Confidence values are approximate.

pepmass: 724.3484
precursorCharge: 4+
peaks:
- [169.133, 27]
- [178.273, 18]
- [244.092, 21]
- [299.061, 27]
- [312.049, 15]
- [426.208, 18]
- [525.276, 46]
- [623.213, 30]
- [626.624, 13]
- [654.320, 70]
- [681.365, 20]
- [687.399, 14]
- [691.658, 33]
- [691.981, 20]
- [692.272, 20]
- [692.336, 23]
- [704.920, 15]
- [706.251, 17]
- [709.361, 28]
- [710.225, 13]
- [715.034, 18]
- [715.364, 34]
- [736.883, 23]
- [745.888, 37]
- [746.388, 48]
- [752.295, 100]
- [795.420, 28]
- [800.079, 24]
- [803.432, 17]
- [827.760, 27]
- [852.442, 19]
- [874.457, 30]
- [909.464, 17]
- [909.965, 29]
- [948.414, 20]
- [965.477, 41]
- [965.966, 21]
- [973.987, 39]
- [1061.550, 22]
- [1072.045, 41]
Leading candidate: not identified

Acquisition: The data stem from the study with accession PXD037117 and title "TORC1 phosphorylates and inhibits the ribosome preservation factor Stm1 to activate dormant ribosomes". Organisms in this study: Saccharomyces cerevisiae and Homo sapiens. Sample conditions: extract: phosphopeptides (Fe(III)-IMAC enrichment). Recorded on Orbitrap Fusion Lumos.